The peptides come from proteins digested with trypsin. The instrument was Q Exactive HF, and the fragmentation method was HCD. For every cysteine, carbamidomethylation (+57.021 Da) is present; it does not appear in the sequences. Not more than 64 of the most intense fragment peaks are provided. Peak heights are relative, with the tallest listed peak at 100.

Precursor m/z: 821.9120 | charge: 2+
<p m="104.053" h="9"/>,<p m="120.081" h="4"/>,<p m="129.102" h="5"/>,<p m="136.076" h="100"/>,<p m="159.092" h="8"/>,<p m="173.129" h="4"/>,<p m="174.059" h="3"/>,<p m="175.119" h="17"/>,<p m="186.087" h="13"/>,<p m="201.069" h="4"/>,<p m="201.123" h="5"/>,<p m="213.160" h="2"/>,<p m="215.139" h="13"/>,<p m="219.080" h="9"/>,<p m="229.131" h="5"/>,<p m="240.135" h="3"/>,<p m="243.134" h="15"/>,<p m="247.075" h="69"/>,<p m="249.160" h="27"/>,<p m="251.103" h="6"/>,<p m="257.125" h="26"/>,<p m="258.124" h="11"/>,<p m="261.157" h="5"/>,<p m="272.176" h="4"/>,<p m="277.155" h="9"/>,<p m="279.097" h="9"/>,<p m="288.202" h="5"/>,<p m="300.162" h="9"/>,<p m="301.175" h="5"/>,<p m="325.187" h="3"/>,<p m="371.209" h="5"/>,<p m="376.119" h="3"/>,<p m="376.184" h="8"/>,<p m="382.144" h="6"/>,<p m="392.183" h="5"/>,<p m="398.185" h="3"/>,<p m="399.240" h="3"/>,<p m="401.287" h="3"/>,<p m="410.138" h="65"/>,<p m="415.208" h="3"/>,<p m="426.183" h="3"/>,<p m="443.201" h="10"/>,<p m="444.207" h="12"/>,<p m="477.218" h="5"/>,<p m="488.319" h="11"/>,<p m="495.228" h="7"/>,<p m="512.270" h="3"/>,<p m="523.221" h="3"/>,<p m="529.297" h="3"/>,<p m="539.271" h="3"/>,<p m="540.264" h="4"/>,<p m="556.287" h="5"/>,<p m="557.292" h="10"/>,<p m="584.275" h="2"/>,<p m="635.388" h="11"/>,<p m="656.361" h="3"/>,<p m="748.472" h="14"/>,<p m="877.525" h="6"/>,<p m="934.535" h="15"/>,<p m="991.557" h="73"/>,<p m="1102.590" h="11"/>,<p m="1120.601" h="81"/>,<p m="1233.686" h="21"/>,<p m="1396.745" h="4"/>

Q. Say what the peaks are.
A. 175.119 is y1; 288.202 is y2; 401.287 is y3; 488.319 is y4; 635.388 is y5; 748.472 is y6; 934.535 is y8; 991.557 is y9; 1120.601 is y10; 1233.686 is y11; 1396.745 is y12; 247.075 is b2; 410.138 is b3; 523.221 is b4; 1102.590 is y10-H2O; 219.080 is a2; 382.144 is a3; 495.228 is a4; 173.129 is SL-CO internal; 201.123 is SL internal; 215.139 is IE-CO internal; 243.134 is IE internal; 249.160 is YI-CO internal; 251.103 is DY-CO internal; 277.155 is YI internal; 279.097 is DY internal; 392.183 is DYI internal; 104.053 is M immonium; 120.081 is F immonium; 136.076 is Y immonium

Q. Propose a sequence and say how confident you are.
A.
1. MDYIEGGELFSLLR	0.99

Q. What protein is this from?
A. cAMP-dependent protein kinase type 3 (TPK3, P05986), residues 165 to 178; number of other genes with the same peptide: 2.

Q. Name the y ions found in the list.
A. y1, y2, y3, y4, y5, y6, y8, y9, y10, y11 and y12.

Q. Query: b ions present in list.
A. b2, b3 and b4.

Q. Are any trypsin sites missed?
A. No missed sites.